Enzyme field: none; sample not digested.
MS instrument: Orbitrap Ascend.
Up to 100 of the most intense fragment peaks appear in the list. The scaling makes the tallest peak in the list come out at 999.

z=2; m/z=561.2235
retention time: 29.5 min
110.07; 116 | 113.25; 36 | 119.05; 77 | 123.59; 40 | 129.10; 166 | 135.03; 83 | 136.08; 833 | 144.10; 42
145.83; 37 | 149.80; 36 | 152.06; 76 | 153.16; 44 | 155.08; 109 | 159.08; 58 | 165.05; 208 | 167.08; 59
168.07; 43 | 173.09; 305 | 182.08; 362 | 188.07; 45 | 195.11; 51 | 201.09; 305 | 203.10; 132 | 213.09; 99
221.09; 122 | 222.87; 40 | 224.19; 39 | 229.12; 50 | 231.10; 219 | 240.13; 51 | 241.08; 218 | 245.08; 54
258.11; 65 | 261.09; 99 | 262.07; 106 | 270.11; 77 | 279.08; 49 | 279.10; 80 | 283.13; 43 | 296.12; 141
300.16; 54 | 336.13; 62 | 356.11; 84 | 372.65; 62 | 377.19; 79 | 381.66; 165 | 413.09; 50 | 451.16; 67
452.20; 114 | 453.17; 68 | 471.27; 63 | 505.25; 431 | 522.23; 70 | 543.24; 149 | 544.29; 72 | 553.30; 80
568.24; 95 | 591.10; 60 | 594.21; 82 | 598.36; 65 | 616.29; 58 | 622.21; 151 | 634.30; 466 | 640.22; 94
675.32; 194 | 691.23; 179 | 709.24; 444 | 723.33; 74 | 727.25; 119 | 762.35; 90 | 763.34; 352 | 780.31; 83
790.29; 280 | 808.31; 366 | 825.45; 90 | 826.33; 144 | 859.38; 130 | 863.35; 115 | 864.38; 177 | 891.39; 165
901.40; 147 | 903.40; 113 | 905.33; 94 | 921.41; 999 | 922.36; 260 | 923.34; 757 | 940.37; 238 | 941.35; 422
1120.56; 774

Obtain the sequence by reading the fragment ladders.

Precursor m/z 561.2235, charge 2+, neutral mass 1120.432 Da.

y series (read from the C-terminus; start 19.018, water plus a proton):
y1 182.08: +163.06 = Y
y2 296.12: +114.04 = N
y? 863.35: +567.23 = a gap, left open
MH+ minus the last y ion: 258.09 = a mass that would fit E + E

Reading from the N-terminal end, the b series starts at a proton (1.007):
b? 640.22: +639.21 = a gap, left open
b? 727.25: +87.03 = S
b? 826.33: +99.08 = V
b? 940.37: +114.04 = N
Delta mass, final b ion to full peptide (MH+ minus water): 163.06 = Y

Given the precursor mass, the b ion at 640.22 and the y ion at 863.35 break bonds that are 381.12 apart: a gap, left open

Partial sequence: <258.09><381.12>SVNY.

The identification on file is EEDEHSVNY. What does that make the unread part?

258.09: EE, 258.085 by calculation
381.12: DEH, 381.128 by calculation
The peptide's calculated mass is 1120.431 Da.

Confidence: 0.99
Labelled peaks:
ion	m/z
y1	182.08
y2	296.12
y7	863.35
b5	640.22
b6	727.25
b7	826.33
b8	940.37
y2-NH3	279.10
b2-H2O	241.08
b3-H2O	356.11
b5-H2O	622.21
b6-H2O	709.24
b7-H2O	808.31
b8-H2O	922.36
b8-NH3	923.34
a2	231.10
imm(H)	110.07
imm(Y)	136.08